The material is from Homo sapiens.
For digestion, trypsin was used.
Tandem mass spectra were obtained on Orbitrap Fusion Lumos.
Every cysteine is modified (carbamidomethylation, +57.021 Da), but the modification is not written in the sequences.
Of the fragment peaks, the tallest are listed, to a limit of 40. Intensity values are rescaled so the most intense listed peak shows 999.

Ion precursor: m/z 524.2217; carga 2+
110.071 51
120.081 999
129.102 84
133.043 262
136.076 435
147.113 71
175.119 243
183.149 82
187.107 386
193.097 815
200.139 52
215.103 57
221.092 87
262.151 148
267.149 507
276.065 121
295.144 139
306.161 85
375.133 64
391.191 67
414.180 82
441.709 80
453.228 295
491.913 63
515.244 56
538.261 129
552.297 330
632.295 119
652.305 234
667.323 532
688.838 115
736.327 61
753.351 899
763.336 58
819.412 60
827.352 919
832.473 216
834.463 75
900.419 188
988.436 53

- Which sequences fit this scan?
  * GYCDVFMR, very strong, 99%

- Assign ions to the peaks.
  120.081 → immonium F
133.043 → immonium C(cam)
136.076 → immonium Y
175.119 → y1
187.107 → int. DV-CO
193.097 → a2
215.103 → int. DV
221.092 → b2
276.065 → int. CD
306.161 → y2
375.133 → int. CDV
414.180 → y6(2+)
453.228 → y3
552.297 → y4
667.323 → y5
827.352 → y6
Likely also present: FFTNFESR/2 at m/z 524.25, with y2 262.151, b2 295.144, y3 391.191, y4 538.261, y5 652.305, y6 753.351, y7 900.419